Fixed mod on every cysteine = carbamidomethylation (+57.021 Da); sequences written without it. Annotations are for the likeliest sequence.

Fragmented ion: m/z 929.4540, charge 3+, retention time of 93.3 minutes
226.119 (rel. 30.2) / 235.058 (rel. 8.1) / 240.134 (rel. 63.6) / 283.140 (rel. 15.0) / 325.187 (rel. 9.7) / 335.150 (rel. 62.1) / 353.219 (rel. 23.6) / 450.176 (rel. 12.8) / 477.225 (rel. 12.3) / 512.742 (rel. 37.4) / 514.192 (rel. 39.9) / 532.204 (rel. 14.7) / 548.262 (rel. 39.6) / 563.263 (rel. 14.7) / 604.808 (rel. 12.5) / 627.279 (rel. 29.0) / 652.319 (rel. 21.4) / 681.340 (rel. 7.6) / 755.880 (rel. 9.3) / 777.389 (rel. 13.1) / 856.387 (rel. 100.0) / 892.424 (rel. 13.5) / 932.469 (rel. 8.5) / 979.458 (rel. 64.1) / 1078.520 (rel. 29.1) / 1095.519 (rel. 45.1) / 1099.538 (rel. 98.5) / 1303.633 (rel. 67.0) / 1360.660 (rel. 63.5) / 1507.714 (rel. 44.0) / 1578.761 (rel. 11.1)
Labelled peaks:
856.387: b9
1303.633: y11
979.458: y8
240.134: PAA internal
1360.660: y12
335.150: y2
1095.519: b12
1507.714: y13
226.119: PQ internal
1078.520: y9
353.219: IPAA internal
652.319: y11^2+
283.140: GPQ internal
563.263: y4
892.424: y7
777.389: y6
450.176: y3
1578.761: y14
325.187: PQV internal
What it could be:
1) M[Oxidation]PGTDAPGIPAALAFGPQVSDTLLDCR (99%)
Modifications: oxidation on M1
Molecular formula: C120H192N32O40S2
Calculated monoisotopic mass: 2785.3415 Da
Error: -0.5 ppm
Explained intensity: 69%
From protein: Dynactin subunit 1 (DCTN1, Q14203)
Location: 805-831
Protein's organism: Homo sapiens

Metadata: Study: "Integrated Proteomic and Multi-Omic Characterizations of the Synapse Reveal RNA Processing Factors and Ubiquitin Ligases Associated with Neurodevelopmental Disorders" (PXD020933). Organisms in this study: Homo sapiens and Mus musculus. The sample: strain: hiPSC-derived induced neurons; material: induced neurons; time: 3 weeks; extract: postsynaptic density fraction. The peptides result from digestion with trypsin. Instrument: Q Exactive, HCD.